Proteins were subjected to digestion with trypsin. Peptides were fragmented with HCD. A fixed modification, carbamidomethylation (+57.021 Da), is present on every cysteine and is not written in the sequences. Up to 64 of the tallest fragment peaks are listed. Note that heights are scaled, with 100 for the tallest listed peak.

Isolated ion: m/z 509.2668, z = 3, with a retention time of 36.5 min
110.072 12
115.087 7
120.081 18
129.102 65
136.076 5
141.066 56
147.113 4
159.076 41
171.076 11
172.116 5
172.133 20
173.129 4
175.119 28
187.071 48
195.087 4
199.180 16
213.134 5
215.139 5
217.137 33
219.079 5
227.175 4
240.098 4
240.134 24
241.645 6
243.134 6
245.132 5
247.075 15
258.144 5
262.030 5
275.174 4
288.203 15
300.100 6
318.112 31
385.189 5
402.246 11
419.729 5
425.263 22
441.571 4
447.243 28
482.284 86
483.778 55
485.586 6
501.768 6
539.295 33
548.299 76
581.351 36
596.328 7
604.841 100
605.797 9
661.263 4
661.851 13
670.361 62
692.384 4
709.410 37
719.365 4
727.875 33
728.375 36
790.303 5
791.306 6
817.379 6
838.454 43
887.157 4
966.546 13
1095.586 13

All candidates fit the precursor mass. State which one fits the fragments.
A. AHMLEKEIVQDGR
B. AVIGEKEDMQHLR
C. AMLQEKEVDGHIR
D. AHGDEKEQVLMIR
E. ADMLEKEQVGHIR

E - ADMLEKEQVGHIR.

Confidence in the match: 0.99
Ion assignments:
* 175.119 = y1
* 288.203 = y2
* 425.263 = y3
* 213.134 = y3(2+)
* 482.284 = y4
* 241.645 = y4(2+)
* 581.351 = y5
* 709.410 = y6
* 838.454 = y7
* 419.729 = y7(2+)
* 966.546 = y8
* 483.778 = y8(2+)
* 1095.586 = y9
* 548.299 = y9(2+)
* 604.841 = y10(2+)
* 670.361 = y11(2+)
* 447.243 = y11(3+)
* 727.875 = y12(2+)
* 485.586 = y12(3+)
* 187.071 = b2
* 318.112 = b3
* 817.379 = b7
* 692.384 = y6-NH3
* 539.295 = y9-H2O(2+)
* 596.328 = y10-NH3(2+)
* 661.851 = y11-NH3(2+)
* 719.365 = y12-NH3(2+)
* 300.100 = b3-H2O
* 159.076 = a2
* 195.087 = internal-GH
* 215.139 = internal-LE-CO
* 217.137 = internal-ML-CO
* 219.079 = internal-DM-CO
* 240.134 = internal-EK-H2O
* 243.134 = internal-LE
* 245.132 = internal-ML
* 247.075 = internal-DM
* 258.144 = internal-EK
* 110.072 = immonium H
* 728.375 = y12(2+)+i